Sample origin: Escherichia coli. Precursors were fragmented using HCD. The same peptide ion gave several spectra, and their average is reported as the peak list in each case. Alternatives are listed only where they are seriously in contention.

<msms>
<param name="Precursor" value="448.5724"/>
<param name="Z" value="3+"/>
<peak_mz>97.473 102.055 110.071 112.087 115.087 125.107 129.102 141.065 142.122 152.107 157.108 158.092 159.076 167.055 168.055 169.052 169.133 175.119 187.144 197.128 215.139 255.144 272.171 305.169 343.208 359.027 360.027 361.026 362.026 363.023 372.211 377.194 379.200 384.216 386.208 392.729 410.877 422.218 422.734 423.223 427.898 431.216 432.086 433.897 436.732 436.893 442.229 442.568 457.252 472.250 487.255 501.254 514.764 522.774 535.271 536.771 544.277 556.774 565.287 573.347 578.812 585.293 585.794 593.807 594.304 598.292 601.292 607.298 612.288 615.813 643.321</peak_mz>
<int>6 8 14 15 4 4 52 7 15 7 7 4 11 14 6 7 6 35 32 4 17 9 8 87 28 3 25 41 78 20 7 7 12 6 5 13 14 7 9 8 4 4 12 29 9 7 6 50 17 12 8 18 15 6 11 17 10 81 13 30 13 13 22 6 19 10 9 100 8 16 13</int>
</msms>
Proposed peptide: LTSERREEAPR (prob. 0.99)
PTMs: none
Formula: C54H94N20O20
Monoisotopic mass: 1342.6953 Da
Intensity explained: 45%
Protein: Protein YhfA (yhfA, P0ADX1)
Ion assignments:
175.12	y1+
272.17	y2+
343.21	y3+
472.25	y4+
601.29	y5+
379.20	y6++
457.25	y7++
565.29	y9++
377.19	y9+++
615.81	y10++
410.88	y10+++
215.14	b2+
431.22	b4+
372.21	b6++
436.73	b7++
501.25	b8++
536.77	b9++
585.29	b10++
157.11	y1-H2O+
158.09	y1-NH3+
255.14	y2-NH3+
556.77	y9-NH3++
607.30	y10-NH3++
197.13	b2-H2O+
187.14	a2+
442.57	precursor-H2O+++
102.06	immonium E
112.09	immonium R-NH3